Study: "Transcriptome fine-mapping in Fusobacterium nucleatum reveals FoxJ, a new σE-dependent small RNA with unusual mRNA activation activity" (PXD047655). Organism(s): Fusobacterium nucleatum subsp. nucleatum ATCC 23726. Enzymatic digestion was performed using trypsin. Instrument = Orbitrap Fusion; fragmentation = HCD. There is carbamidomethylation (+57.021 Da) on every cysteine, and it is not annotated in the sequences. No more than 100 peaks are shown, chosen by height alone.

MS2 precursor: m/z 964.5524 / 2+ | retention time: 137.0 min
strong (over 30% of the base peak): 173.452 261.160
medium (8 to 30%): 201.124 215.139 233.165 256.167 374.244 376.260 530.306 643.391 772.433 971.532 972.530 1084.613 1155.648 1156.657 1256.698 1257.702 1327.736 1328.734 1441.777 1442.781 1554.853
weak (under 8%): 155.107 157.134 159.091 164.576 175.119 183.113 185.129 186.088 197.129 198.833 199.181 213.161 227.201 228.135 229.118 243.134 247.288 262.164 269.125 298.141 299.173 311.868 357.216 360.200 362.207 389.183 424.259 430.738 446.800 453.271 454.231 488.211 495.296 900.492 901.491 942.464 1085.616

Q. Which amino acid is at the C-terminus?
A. The residue is arginine (R).

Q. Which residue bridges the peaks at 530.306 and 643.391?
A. Measured gap 113.085 versus residue mass 113.084: a match to leucine or isoleucine (L/I).

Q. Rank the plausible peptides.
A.
1) LFIINATALAQEIGLGQR - secure

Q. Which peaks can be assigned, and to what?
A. 261.160 b2, 1084.613 y10, 1256.698 y12, 971.532 y9, 233.165 a2, 1257.702 y12 iso1, 1155.648 y11, 1441.777 y14, 1442.781 y14 iso1, 1328.734 y13 iso1, 1327.736 y13, 1554.853 y15, 374.244 b3, 972.530 y9 iso1, 643.391 y6, 530.306 y5, 1156.657 y11 iso1, 772.433 y7, 215.139 int EI-28, 256.167 int ALA, 1085.616 y10 iso1, 262.164 b2 iso1, 299.173 int INA, 175.119 y1, 243.134 int EI, 901.491 y8 iso1, 185.129 int AL, 900.492 y8, 360.200 y3, 186.088 int NA, 228.135 int IN, 357.216 int ATAL, 157.134 int AL-28

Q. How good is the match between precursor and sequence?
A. Expected m/z 964.5518; deviation +0.6 ppm.

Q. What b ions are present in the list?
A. b2 and b3.

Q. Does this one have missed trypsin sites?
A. It has none.